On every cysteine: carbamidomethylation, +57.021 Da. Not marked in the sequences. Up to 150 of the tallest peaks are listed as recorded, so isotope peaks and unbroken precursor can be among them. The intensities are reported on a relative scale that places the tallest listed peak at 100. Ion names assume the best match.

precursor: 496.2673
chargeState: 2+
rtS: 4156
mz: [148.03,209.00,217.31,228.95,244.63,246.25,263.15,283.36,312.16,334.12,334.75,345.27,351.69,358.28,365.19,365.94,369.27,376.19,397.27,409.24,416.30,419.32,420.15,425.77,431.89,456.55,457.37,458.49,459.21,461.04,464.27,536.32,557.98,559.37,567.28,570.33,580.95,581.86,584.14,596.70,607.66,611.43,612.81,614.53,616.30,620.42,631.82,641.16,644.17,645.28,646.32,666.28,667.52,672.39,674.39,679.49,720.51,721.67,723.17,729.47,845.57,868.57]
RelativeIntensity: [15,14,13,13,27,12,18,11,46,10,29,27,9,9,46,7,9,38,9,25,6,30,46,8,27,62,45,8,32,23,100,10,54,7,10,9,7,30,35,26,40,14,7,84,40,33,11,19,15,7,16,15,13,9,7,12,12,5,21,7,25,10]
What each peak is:
246.25  y2 +VK
456.55  y4 +PL
228.95  y4^2
616.30  y5 +C
729.47  y6 +I
365.19  y6^2
263.15  b2 +FD
376.19  b3 +I
536.32  b4 +C
845.57  b7 +PLV
358.28  b3-18
Ranking:
#1 FDICPLVK (0.98)
Modified residues: only the fixed ones
Calculated mass: 990.5208 Da
Intensity explained: 20%
Cleavages seen: 5 of 7
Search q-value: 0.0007
Peptide ends: one end was not made by the enzyme

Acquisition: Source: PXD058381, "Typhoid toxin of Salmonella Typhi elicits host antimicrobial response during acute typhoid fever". Organism: Homo sapiens. The sample: material: blood plasma, immunodepleted of 14 abundant proteins. Protease for the digest: trypsin. Note that the data were acquired on LTQ Orbitrap Elite with CID fragmentation. Fragments were measured at unit resolution, so match them within 0.5 m/z.